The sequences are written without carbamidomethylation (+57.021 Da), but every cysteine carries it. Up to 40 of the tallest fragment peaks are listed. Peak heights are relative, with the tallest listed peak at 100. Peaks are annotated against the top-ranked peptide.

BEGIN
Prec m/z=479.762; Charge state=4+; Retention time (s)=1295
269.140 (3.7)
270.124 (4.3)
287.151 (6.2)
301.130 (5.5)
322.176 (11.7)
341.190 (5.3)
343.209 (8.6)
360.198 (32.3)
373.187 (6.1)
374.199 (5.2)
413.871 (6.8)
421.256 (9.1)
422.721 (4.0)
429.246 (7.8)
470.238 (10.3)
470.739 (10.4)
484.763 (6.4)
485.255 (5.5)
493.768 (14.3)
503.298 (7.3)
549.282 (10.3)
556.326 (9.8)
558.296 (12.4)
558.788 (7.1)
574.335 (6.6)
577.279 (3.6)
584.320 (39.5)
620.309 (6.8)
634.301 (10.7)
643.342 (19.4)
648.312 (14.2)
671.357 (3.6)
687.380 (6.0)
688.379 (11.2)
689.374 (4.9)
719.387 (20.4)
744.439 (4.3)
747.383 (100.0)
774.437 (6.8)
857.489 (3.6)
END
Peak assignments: y3 343.209, y6 687.380, y8 857.489, y8^2 429.246, y9^2 493.768, b5 503.298, b6 574.335, b7 688.379, b11^2 558.788, y9-H2O^2 484.763, y9-NH3^2 485.255, y10-H2O^2 549.282, b6-H2O 556.326, b7-NH3 671.357
Proposed peptide: KVGFAANIEEGLESKPAR (0.99)
Modifications: none
Molecular formula: C84H138N24O27
Calculated monoisotopic mass: 1915.0163 Da
Intensity explained: 23%
Cleavages seen: 8 of 17
Organism: Myxococcus xanthus
Measured neutral mass: 1915.019 Da

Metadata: The sample comes from Myxococcus xanthus DK 1622. Digestion protease: trypsin. Data were collected with HCD fragmentation on Orbitrap Exploris 480.